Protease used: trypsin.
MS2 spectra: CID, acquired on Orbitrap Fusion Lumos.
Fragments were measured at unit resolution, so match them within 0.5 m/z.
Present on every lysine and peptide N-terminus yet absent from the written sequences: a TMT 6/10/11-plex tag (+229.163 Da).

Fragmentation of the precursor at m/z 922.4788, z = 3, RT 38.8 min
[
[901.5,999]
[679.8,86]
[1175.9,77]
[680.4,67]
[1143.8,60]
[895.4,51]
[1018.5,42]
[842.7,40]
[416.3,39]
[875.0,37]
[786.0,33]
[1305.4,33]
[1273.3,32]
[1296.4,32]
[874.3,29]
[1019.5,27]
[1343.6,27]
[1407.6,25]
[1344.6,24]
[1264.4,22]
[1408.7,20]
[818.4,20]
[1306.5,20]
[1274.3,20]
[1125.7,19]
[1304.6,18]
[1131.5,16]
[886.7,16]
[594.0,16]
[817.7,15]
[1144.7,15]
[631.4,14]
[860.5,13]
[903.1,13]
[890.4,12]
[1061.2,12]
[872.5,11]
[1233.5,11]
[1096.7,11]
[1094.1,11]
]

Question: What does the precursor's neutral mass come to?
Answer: 2764.415 Da, obtained as 3 × (m/z − 1.00728).

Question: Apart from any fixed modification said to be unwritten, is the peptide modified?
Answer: Yes. What should be reported: oxidation on M11.

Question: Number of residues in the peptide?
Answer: Its length is 21 residues.

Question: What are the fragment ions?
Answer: y8 at 1018.5; y11 +M(ox)EI at 1407.6; y19(2+) at 1175.9; b2 +AD at 416.3; b10(2+) at 679.8; b13(2+) +M(ox)EI at 874.3; b20(2+) at 1296.4; y11+i at 1408.7

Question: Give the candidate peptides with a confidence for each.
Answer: ADGTGPTKGDM(ox)EIPFEEVLER, probability 99%

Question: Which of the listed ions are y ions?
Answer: y8, y11 and y19.

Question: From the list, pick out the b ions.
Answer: b2, b10, b13 and b20.

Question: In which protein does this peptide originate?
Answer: Wolframin (WFS1, O76024), residues 74 to 94.

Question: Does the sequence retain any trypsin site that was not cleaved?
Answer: The missed-cleavage count is 1, with no cut after K8.